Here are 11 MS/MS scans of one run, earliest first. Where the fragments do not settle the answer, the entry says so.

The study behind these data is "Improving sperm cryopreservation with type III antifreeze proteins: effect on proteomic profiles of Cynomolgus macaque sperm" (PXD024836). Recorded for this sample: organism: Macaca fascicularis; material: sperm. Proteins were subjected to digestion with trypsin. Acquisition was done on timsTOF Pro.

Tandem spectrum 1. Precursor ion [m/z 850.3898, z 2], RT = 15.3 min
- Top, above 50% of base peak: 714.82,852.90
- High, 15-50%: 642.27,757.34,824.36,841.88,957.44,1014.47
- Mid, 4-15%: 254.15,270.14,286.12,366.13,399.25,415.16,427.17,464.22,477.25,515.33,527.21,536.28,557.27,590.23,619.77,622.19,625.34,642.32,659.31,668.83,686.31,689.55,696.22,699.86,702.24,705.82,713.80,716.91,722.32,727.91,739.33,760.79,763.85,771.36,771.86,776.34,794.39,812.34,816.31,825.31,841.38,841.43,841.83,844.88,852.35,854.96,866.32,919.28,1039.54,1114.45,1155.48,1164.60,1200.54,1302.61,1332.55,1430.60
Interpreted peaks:
757.34  y(6)
957.44  y(8) +SI
1014.47  y(9) +G
1200.54  y(11) +GE
714.82  y(13)^2+ +PM
771.36  y(14)^2+ +L
557.27  b(6)
686.31  b(7) +E
739.33  y(6)-H2O
705.82  y(13)-H2O^2+
254.15  b(3)-H2O
841.38  p-H2O^2+
841.88  p-NH3^2+
286.12  int. PMG
415.16  int. PMGE
771.86  y(14)^2+ M+1
Assignment: ASLPMGEGSISHEEQK
Probability correct: 90%

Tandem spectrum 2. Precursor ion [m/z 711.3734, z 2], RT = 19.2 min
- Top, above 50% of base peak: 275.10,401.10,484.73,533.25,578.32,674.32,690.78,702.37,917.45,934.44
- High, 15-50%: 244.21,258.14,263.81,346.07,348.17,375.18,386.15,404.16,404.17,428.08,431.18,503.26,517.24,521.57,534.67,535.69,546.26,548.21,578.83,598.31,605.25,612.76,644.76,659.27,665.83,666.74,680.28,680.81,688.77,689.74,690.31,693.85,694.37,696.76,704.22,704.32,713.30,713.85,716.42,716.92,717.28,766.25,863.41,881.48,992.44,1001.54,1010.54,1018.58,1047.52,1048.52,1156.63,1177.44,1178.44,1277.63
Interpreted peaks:
1018.58  y(9)
578.32  y(10)^2+ +H
404.16  b(3) +EHH
863.41  b(7)
934.44  b(8) +A
1047.52  b(9) +L
258.14  y(2)-H2O
1001.54  y(9)-NH3
386.15  b(3)-H2O
702.37  p-H2O^2+
1048.52  b(9) M+1
Assignment: EHHFQAIALVEK
Probability correct: 90%

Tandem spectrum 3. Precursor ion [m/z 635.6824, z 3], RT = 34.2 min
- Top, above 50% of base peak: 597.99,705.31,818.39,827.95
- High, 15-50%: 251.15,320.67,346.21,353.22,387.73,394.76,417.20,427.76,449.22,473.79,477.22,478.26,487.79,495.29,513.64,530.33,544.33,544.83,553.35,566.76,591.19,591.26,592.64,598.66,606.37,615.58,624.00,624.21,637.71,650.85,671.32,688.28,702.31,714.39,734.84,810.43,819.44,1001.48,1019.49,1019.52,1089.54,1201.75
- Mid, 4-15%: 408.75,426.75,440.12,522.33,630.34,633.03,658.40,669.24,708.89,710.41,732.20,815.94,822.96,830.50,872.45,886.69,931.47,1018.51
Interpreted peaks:
477.22  y(4)
591.26  y(5) +N
705.31  y(6) +N
818.39  y(7) +L
931.47  y(8) +L
1018.51  y(9) +S
1089.54  y(10) +A
714.39  y(13)^2+ +KPL
827.95  y(16)^2+ +GGL
597.99  y(17)^3+ +H
251.15  b(2) +LH
606.37  b(6)
408.75  b(8)^2+ +PL
487.79  b(10)^2+ +AS
544.33  b(11)^2+ +L
822.96  b(16)^2+
688.28  y(6)-NH3
1001.48  y(9)-NH3
819.44  y(16)-NH3^2+
Assignment: LHGGLKPLASLLNNTDNK
Probability correct: 99%

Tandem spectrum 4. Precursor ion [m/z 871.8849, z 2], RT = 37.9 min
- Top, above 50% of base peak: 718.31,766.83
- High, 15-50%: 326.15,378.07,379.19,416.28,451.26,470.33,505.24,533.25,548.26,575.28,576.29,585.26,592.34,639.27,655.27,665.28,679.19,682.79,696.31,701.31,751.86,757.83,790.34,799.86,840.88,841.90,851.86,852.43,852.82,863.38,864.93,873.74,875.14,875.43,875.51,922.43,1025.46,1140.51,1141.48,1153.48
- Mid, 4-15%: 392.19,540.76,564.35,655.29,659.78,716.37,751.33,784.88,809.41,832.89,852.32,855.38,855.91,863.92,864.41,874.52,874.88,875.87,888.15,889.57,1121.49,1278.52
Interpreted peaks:
696.31  y(6)
809.41  y(7) +L
1025.46  y(9) +SE
1140.51  y(10) +D
639.27  y(11)^2+ +H
682.79  y(12)^2+ +S
766.83  y(14)^2+ +PA
379.19  b(4)
718.31  b(7) +SHD
757.83  y(14)-H2O^2+
585.26  b(6)-H2O
659.78  b(13)-H2O^2+
863.38  p-NH3^2+
Assignment: (-17.03)-QVPASHDSELMASMTR
Probability correct: 90%

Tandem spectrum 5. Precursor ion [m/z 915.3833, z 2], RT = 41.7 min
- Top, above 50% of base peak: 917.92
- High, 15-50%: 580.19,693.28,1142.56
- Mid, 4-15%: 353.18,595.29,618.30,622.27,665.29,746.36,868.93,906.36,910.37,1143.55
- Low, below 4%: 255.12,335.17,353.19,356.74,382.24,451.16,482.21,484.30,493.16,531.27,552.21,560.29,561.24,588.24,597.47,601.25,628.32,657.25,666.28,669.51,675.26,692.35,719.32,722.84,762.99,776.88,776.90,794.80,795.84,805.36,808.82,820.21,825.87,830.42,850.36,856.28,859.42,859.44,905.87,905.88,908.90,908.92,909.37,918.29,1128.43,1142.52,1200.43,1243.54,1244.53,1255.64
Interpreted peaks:
1243.54  y(10)
622.27  y(10)^2+
1244.53  b(11)
666.28  b(6)-H2O
Assignment: (-17.03)-QEFQAPVC(+57.02)GFPC(+57.02)NHR
Probability correct: 60%

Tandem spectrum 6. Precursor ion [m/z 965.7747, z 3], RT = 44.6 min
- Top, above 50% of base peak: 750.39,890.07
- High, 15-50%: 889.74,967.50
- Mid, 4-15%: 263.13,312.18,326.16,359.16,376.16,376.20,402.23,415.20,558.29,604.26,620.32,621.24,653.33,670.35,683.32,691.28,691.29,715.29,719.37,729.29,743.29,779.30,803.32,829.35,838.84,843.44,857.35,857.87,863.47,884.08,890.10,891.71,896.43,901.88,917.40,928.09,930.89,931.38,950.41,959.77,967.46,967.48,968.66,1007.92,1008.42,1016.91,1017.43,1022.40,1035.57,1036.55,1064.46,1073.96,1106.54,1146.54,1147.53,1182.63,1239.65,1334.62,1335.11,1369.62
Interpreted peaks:
312.18  y(2) +HR
750.39  y(6)
863.47  y(7) +L
1035.57  y(9) +AT
1182.63  y(10) +F
1239.65  y(11) +G
620.32  y(11)^2+
1146.54  y(20)^2+
889.74  y(23)^3+ +PYD
928.09  y(24)^3+ +D
326.16  b(3) +LDP
604.26  b(5) +YD
691.29  b(6) +S
1022.40  b(9) +SED
779.30  b(13)^2+
857.35  b(15)^2+ +VG
930.89  b(16)^2+ +F
1016.91  b(18)^2+ +AT
1007.92  b(18)-H2O^2+
1008.42  b(18)-NH3^2+
1064.46  b(19)-H2O^2+
959.77  p-H2O^3+
890.07  y(23)^3+ M+1
Assignment: LDPYDSSEDDKEYVGFATLPNQVHR
Probability correct: 90%

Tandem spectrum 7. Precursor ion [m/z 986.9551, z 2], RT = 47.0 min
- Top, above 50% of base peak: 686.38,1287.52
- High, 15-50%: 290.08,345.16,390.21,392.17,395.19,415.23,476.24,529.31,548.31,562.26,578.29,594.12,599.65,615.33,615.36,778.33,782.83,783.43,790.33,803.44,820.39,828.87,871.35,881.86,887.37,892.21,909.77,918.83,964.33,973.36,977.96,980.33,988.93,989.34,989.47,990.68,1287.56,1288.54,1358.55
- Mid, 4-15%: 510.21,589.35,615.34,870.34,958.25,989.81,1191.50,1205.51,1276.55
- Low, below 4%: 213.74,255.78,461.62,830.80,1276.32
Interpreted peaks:
390.21  y(4)
778.33  y(8)
1287.56  y(13)
1358.55  y(14) +A
415.23  b(4)
615.36  b(6) +LS
686.38  b(7) +A
783.43  b(8) +P
977.96  p-H2O^2+
395.19  int. PPAE
Assignment: FGLPLSAPPAEDSADDSGAR
Probability correct: 90%

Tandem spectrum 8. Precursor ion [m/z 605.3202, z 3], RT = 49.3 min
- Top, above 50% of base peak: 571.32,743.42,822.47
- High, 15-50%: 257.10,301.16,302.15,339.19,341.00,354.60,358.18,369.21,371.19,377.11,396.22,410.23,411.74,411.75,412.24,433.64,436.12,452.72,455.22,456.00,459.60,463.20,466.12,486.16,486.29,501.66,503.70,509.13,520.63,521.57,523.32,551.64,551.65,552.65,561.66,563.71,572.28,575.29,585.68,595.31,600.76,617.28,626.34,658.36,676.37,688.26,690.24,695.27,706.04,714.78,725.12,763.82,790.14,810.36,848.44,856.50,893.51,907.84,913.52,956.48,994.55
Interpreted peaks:
822.47  y(7)
411.75  y(7)^2+
893.51  y(8) +A
994.55  y(9) +T
571.32  y(10)^2+ +F
595.31  y(5)-NH3
626.34  y(11)-H2O^2+
848.44  y(16)-NH3^2+
396.22  b(5)-H2O
Assignment: TAGAIMQFTAPIQLSHK
Probability correct: 90%

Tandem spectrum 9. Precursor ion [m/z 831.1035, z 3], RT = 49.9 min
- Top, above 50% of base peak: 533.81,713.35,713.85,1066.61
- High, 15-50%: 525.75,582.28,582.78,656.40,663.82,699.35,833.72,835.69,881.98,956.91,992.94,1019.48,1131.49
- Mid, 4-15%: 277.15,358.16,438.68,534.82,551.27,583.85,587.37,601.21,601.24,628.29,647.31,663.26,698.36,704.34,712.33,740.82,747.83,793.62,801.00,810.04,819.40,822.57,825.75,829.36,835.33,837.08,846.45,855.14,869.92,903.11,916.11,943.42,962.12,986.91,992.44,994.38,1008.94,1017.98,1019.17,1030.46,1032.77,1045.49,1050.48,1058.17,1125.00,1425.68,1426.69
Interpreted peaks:
656.40  y(6)
1066.61  y(10)
533.81  y(10)^2+
881.98  y(16)^2+
601.24  b(6)
1050.48  b(10)
525.75  b(10)^2+
582.28  b(11)^2+ +L
663.82  b(12)^2+ +Y
1425.68  b(13) +V
713.35  b(13)^2+
704.34  b(13)-H2O^2+
713.85  b(13)^2+ M+1
1426.69  b(13) M+1
Assignment: VAEEGDKPSHLYVPVDVAVTLPR
Probability correct: 90%

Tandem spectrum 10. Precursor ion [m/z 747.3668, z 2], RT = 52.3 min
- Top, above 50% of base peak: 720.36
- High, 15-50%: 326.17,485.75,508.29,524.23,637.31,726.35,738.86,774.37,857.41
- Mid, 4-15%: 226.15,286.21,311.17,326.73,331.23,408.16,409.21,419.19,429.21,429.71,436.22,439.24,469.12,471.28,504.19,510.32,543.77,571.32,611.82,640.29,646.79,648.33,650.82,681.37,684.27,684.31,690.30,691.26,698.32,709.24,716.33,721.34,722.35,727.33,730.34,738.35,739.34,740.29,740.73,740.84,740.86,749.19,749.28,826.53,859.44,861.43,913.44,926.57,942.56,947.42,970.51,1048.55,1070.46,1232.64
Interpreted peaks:
508.29  y(4)
720.36  y(6) +PD
857.41  y(7) +H
429.21  y(7)^2+
970.51  y(8) +I
485.75  y(8)^2+
648.33  y(11)^2+ +PLD
409.21  b(4)
524.23  b(5) +D
637.31  b(6) +I
774.37  b(7) +H
436.22  b(8)^2+ +P
738.35  p-H2O^2+
738.86  p-NH3^2+
326.17  int. PLD
Assignment: (-17.03)-QSPLDIHPDSFVR
Probability correct: 99%

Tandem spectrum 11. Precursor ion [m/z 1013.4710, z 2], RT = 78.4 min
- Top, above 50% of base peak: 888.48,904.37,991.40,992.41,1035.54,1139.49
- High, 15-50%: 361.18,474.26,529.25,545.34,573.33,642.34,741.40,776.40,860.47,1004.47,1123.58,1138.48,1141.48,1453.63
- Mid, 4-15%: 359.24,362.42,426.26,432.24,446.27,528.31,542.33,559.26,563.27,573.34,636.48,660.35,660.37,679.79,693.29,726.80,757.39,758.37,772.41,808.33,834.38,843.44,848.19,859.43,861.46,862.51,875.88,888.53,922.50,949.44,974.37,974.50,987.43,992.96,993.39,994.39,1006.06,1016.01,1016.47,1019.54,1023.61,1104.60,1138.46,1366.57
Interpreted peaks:
563.27  y(4)
904.37  y(7) +PDE
991.40  y(8) +S
1138.48  y(9) +F
1366.57  y(11) +DL
1453.63  y(12) +S
474.26  b(4)
573.34  b(5) +V
660.37  b(6) +S
888.48  b(8) +DL
1035.54  b(9) +F
974.37  y(8)-NH3
642.34  b(6)-H2O
757.39  b(7)-H2O
758.37  b(7)-NH3
545.34  a(5)
1004.47  p-H2O^2+
Assignment: VFNIVSDLFSPDEC(+57.02)LDR
Probability correct: 90%